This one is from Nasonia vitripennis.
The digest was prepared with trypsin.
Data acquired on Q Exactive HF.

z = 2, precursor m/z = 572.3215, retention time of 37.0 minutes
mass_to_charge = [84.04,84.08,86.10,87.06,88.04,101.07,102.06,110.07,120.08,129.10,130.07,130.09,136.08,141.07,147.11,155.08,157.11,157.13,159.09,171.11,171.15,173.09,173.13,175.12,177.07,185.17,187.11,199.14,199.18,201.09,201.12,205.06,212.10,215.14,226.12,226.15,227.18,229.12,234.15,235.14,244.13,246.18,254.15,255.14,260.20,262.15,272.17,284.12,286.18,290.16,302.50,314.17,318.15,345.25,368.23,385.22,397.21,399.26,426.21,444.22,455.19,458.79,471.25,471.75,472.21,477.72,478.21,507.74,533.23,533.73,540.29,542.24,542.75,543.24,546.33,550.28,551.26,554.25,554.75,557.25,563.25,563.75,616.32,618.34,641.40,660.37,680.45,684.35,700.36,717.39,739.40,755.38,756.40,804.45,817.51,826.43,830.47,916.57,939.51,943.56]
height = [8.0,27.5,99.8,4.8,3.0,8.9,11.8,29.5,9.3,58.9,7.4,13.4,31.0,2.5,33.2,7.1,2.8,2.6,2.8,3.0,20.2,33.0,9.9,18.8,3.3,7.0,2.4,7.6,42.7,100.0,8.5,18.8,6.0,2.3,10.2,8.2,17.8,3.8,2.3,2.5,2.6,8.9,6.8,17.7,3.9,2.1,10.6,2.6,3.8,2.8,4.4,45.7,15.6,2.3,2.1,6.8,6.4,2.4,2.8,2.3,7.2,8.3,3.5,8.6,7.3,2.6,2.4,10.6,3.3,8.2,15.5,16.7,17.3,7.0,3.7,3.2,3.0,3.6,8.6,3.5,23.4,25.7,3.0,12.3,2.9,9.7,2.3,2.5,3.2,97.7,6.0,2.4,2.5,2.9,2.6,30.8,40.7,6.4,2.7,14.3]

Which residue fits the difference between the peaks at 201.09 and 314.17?
A difference of 113.08 is observed; it matches leucine or isoleucine (L/I), residue mass 113.08.

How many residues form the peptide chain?
11 residues.

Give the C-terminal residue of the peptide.
Lysine, symbol K.

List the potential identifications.
AELIGNSNVVK
Confidence: firm

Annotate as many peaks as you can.
147.11: y1; 246.18: y2; 345.25: y3; 546.33: y5; 660.37: y6; 717.39: y7; 830.47: y8; 943.56: y9; 201.09: b2; 314.17: b3; 129.10: y1-18; 130.09: y1-17; 700.36: y7-17; 173.09: a2; 286.18: a3; 84.04: immonium E-18; 84.08: immonium K-17; 86.10: immonium L/I; 87.06: immonium N; 102.06: immonium E